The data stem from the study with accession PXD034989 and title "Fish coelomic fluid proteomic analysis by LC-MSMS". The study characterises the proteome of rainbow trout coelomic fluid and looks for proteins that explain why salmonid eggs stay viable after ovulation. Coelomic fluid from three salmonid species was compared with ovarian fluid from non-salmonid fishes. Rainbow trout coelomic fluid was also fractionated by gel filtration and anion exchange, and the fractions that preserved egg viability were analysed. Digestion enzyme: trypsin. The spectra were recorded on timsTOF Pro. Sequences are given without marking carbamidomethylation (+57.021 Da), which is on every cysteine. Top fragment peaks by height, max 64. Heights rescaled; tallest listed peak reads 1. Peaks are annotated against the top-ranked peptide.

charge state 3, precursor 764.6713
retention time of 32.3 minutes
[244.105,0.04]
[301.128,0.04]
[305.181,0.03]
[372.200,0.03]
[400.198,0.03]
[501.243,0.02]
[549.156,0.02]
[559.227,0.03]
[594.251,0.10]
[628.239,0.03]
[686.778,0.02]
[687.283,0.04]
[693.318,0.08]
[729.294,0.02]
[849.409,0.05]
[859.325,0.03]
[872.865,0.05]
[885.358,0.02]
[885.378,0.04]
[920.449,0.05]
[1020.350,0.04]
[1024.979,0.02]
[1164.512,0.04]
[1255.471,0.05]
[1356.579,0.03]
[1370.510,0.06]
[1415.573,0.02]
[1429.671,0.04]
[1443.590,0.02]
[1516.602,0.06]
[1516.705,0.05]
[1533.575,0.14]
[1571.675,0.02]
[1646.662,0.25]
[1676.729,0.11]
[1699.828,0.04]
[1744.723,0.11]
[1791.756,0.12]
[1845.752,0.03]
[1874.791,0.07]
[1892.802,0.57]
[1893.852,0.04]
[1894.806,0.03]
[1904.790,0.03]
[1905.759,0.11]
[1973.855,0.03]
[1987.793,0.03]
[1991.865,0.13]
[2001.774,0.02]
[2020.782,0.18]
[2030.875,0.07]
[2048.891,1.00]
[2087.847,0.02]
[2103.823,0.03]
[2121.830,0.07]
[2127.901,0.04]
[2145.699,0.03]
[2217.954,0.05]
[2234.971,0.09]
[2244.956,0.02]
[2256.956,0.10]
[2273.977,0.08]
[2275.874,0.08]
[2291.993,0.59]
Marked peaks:
305.181 → y3+ +TGK
594.251 → y5+ +CE
693.318 → y6+ +V
849.409 → y8+ +GV
920.449 → y9+ +A
1164.512 → y11+ +ED
1429.671 → y13+ +HK
1516.705 → y14+ +S
1676.729 → y15+ +C
1791.756 → y16+ +D
1892.802 → y17+ +T
1991.865 → y18+ +V
2048.891 → y19+ +G
2234.971 → y20+ +W
244.105 → b2+ +GW
301.128 → b3+ +G
400.198 → b4+ +V
501.243 → b5+ +T
686.778 → b12++
1443.590 → b13+ +A
1874.791 → y17-H2O+
1973.855 → y18-H2O+
2030.875 → y19-H2O+
2217.954 → y20-NH3+
372.200 → a4+
2291.993 → precursor+
687.283 → b12++ iso1
Likeliest peptide: GWGVTDCSHKEDAGVVCETGK
Probability: 99%
Calculated mass: 2290.9947 Da | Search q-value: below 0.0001
Probably mixed in: DGTDCVLYNHVCDGEHDCK/3 at m/z 765.30, with b5+ 549.156, y4+ 559.227, y8+ 1020.350, y11+ 1370.510, y12+ 1533.575, y13+ 1646.662, y15+ 1905.759, y16+ 2020.782, y17+ 2121.830